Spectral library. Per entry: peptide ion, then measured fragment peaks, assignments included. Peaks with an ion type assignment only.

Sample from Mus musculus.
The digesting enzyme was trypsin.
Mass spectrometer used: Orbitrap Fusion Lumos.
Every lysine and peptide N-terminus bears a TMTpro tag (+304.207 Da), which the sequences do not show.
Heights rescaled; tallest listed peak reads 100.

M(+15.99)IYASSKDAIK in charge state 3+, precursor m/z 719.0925
[305.214,71] = whole tag
[451.319,100] = y1
[452.250,23] = b1
[501.335,16] = b2-CH4SO
[564.403,18] = y2
[635.440,52] = y3
[664.399,16] = b3-CH4SO
[714.433,13] = y8++
[728.399,11] = b3
[735.440,11] = b4-CH4SO
[750.468,15] = y4
[799.429,10] = b4
[1427.882,9] = y8
[1456.828,31] = b8-CH4SO
[1520.826,14] = b8
[1527.864,9] = b9-CH4SO
[1590.930,14] = y9
[1640.947,11] = b10-CH4SO
[1704.016,12] = y10
Assignment confidence: 0.99

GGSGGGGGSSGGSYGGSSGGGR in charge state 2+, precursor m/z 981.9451
[136.075,19] = immonium Y
[158.092,39] = y1-NH3
[175.119,68] = y1
[272.135,22] = y3-NH3
[289.161,22] = y3
[305.214,55] = whole tag
[329.157,28] = y4-NH3
[346.183,49] = y4
[362.235,91] = b1
[416.189,22] = y5-NH3
[419.257,69] = b2
[433.215,57] = y5
[478.294,41] = a3
[506.289,64] = b3
[520.248,32] = y6
[563.311,49] = b4
[577.269,40] = y7
[617.265,53] = y8-NH3
[620.333,40] = b5
[634.290,100] = y8
[677.353,50] = b6
[734.375,53] = b7
[780.326,23] = y9-NH3
[791.396,58] = b8
[797.353,65] = y9
[850.432,24] = a9
[878.429,76] = b9
[884.385,51] = y10
[941.406,52] = y11
[965.461,29] = b10
[998.427,90] = y12
[1022.482,40] = b11
[1079.499,45] = b12
[1085.459,65] = y13
[1148.523,22] = b13-H2O
[1166.535,55] = b13
[1172.488,54] = y14
[1229.508,51] = y15
[1269.514,18] = y16-NH3
[1286.535,72] = y16
[1301.607,24] = a14
[1329.598,38] = b14
[1343.553,49] = y17
[1386.614,33] = b15
[1400.578,75] = y18
[1443.641,18] = b16
[1457.600,90] = y19
[1544.629,51] = y20
[1601.652,89] = y21
Assignment confidence: 0.99